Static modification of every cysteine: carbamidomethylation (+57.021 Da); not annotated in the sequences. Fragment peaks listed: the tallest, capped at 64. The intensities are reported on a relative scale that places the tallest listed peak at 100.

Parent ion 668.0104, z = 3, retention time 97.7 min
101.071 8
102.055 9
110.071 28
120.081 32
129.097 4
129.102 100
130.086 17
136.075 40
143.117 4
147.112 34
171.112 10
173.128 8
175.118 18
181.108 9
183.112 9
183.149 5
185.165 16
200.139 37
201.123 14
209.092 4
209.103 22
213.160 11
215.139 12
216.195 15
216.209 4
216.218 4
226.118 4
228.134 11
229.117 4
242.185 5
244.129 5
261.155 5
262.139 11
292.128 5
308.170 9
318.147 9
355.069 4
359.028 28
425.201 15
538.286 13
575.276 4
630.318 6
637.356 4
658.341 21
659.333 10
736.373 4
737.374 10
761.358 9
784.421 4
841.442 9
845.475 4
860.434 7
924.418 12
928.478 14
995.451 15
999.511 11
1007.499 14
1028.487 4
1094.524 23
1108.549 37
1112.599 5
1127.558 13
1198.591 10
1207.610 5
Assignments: 147.112 y1 | 262.139 y2 | 425.201 y3 | 538.286 y4 | 637.356 y5 | 784.421 y6 | 841.442 y7 | 928.478 y8 | 999.511 y9 | 1112.599 y10 | 630.318 y16+++ | 242.185 b2 | 129.102 y1-H2O | 130.086 y1-NH3 | 244.129 y2-H2O | 292.128 internal SGF | 102.055 imm. E | 120.081 imm. F | 136.075 imm. Y
First choice: IKDEM[+15.9949]KELASGFVIYDK - secure, 99%
Mods: oxidation on M5; Chemical formula: C90H144N20O29S; Mass error: -1.8 ppm; Explained intensity: 40%; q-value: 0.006; Residues the ladder does not order: D3-E7

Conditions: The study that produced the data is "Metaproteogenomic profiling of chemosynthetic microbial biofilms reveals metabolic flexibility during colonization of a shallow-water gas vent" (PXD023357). The sample: organism: microbial mat metagenome (Epsilon- and Gammaproteobacteria); material: filamentous microbial biofilm; setting: shallow-water marine gas vent, about 3 m depth; extract: total protein, Laemmli buffer and urea, in-gel trypsin digest; method: label-free nanoLC-MS/MS, C18, Q Exactive HF, data-dependent acquisition. Enzyme: trypsin.